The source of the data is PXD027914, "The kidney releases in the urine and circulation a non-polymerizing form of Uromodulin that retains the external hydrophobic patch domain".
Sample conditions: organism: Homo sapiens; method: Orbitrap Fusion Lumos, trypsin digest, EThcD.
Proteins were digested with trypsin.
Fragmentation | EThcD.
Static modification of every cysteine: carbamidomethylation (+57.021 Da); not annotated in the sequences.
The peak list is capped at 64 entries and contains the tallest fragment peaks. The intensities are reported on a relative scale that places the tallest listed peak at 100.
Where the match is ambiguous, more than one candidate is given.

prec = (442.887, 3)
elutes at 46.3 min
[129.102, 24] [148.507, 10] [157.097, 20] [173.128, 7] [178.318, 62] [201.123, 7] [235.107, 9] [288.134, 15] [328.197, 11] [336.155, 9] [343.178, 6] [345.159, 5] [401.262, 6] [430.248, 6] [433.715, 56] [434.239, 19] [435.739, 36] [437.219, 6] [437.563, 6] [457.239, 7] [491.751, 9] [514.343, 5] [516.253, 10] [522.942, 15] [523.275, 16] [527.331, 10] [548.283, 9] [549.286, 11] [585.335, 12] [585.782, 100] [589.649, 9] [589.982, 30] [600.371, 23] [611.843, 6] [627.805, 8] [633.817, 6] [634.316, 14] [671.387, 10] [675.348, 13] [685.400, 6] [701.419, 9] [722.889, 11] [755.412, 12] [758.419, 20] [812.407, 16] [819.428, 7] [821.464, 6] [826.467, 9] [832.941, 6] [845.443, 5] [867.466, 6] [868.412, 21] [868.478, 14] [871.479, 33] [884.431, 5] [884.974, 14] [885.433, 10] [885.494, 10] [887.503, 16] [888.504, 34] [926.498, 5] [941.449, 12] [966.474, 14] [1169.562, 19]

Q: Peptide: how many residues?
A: A total of 12 residues.

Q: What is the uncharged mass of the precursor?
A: Take the m/z, subtract 1.00728, multiply what remains by 3, and you get 1325.639 Da.

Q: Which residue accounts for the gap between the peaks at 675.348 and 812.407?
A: The interval measures 137.059 and matches histidine (H), residue mass 137.059.

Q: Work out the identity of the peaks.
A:
585.782: y10++
129.102: a2
157.097: b2
1169.562: c11
434.239: y7++
812.407: c8
966.474: z8
675.348: c7
941.449: c9
516.253: z4
491.751: y8++
867.466: y7
345.159: b4

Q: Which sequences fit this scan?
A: GVGMDVVHEEVR
Match confidence: almost certain, 99%
Other possibilities: none close